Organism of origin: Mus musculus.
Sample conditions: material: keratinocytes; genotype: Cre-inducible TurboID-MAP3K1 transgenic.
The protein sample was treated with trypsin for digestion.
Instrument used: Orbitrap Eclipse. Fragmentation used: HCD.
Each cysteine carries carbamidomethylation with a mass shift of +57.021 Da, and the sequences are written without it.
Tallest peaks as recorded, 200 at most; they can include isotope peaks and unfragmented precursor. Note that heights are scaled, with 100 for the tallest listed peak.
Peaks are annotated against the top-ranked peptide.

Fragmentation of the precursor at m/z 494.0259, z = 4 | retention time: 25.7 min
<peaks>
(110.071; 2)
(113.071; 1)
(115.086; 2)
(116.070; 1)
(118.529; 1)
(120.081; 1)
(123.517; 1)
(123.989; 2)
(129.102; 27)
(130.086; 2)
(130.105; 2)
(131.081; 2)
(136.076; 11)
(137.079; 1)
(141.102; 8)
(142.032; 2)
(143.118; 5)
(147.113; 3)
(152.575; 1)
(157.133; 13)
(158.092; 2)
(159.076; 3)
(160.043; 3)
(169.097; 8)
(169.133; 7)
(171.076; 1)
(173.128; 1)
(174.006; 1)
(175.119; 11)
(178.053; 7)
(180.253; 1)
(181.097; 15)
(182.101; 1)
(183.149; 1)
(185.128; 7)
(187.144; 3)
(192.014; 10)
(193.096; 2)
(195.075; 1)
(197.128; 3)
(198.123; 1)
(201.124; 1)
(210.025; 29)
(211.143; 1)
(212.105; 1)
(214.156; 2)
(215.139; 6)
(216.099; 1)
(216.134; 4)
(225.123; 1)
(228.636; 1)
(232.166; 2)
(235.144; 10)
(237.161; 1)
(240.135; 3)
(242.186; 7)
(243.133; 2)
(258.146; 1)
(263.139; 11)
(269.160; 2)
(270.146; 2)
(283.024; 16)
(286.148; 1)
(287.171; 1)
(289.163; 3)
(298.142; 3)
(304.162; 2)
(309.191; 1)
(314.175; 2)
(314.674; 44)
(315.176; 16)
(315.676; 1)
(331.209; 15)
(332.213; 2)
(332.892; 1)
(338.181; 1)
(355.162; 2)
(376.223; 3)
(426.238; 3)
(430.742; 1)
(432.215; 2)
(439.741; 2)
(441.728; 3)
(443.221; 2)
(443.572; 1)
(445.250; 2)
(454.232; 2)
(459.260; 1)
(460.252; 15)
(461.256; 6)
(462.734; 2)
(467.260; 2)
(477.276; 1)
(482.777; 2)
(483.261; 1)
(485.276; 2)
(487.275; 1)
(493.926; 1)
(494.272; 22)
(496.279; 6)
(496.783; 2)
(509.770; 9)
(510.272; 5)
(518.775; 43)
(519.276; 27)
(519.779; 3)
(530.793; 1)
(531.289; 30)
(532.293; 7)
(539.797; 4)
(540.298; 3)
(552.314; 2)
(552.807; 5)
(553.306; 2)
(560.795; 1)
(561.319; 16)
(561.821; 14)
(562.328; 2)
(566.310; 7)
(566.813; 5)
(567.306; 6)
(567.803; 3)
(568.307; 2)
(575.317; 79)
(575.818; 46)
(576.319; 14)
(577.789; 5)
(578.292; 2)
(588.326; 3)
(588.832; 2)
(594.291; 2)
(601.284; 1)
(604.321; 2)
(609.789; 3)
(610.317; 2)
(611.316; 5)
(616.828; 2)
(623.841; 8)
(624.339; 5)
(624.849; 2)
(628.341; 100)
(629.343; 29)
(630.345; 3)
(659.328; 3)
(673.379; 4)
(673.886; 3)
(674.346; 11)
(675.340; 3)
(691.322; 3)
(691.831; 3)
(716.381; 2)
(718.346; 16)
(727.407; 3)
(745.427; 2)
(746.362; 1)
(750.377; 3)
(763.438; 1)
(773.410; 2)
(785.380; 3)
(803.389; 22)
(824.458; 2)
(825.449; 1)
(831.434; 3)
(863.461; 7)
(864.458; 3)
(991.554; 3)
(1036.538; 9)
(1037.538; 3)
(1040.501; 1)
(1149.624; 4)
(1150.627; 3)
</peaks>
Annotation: 147.113 [y1], 426.238 [y9++], 1149.624 [y12], 575.317 [y12++], 623.841 [y13++], 304.162 [b3], 460.252 [b5], 727.407 [b8], 824.458 [b9], 129.102 [y1-H2O], 130.086 [y1-NH3], 258.146 [y2-H2O], 566.310 [y12-H2O++], 863.461 [b10-H2O], 120.081 [imm. F], 130.105 [y1-H2O 13C], 461.256 [b5 13C], 566.813 [y12-H2O++ 13C], 575.818 [y12++ 13C], 576.319 [y12++ 13C2], 624.339 [y13++ 13C], 864.458 [b10-H2O 13C], 1150.627 [y12 13C]
Assignment: GFVGVIGPPGLQGLPGPPGEK (confidence 0.75)